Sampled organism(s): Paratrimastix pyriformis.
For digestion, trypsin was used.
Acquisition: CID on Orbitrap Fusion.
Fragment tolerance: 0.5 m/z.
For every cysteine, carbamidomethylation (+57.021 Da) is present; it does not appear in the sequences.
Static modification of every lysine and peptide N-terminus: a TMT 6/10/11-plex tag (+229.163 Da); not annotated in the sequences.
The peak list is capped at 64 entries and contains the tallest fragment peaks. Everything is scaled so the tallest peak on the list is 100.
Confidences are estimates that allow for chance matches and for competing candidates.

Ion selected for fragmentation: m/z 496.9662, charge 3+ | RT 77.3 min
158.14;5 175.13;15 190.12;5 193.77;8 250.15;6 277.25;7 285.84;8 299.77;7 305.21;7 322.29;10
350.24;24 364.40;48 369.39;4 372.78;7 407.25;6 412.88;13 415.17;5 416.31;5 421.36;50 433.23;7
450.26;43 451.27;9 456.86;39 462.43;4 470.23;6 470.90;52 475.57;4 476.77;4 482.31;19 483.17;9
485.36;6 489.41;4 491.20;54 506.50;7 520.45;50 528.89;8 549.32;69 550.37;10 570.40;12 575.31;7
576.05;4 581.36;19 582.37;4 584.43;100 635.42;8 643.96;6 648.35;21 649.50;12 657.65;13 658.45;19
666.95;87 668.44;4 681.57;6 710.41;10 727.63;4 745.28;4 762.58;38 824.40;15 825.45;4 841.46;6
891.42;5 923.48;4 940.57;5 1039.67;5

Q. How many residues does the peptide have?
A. Peptide length = 10 residues.

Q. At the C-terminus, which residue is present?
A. It is arginine (R).

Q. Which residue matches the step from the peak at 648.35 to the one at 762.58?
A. The residue matching the gap of 114.23 is asparagine (N), residue mass 114.04.

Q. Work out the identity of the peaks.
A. 158.14 -> y1-17; 175.13 -> y1; 193.77 -> b1(2+); 250.15 -> b2(2+); 299.77 -> b3(2+); 305.21 -> y2-17; 322.29 -> y2; 364.40 -> b4(2+); 421.36 -> b5(2+); 433.23 -> y3-17; 450.26 -> y3; 451.27 -> y3+i; 470.90 -> b6(2+); 482.31 -> b2-17; 491.20 -> precursor-18(3+); 520.45 -> b7(2+); 549.32 -> y4; 550.37 -> y4+i; 570.40 -> a3; 581.36 -> b3-17; 582.37 -> b3-17+i; 584.43 -> b8(2+); 648.35 -> y5; 649.50 -> y5+i; 657.65 -> b9(2+); 710.41 -> b4-17; 762.58 -> y6; 841.46 -> b5; 891.42 -> y7; 940.57 -> b6; 1039.67 -> b7

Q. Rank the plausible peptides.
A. RIVENVVQFR
Confidence: 99%

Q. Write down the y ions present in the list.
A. y1, y2, y3, y4, y5, y6 and y7.

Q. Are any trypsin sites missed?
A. 1, on the C-terminal side of R1.

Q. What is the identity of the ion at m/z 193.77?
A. Ion b1(2+) is the peak at m/z 193.77: the first residue (R), charge 2+.

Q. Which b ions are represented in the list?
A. b1, b2, b3, b4, b5, b6, b7, b8 and b9.